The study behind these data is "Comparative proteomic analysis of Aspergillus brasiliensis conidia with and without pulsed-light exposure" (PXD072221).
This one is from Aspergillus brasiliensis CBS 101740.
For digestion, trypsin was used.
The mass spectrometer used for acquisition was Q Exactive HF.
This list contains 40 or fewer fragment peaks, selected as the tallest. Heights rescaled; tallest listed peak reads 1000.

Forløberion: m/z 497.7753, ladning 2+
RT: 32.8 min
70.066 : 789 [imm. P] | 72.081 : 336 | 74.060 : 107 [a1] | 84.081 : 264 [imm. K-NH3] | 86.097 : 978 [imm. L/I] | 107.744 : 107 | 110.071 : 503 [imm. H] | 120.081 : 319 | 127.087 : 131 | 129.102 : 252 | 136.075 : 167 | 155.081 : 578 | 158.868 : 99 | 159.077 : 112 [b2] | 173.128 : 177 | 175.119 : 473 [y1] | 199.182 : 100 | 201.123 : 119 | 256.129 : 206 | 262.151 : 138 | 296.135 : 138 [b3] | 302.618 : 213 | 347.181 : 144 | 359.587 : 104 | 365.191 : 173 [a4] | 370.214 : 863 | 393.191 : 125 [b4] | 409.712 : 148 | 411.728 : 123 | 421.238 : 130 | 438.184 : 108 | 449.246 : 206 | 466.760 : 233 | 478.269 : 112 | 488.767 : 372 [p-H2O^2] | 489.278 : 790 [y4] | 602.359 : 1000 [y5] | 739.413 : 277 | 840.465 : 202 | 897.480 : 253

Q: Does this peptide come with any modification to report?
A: Modifications to report: none.

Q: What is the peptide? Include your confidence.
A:
* TGHPLDKAR (0.95)

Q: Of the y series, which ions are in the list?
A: y1, y4 and y5.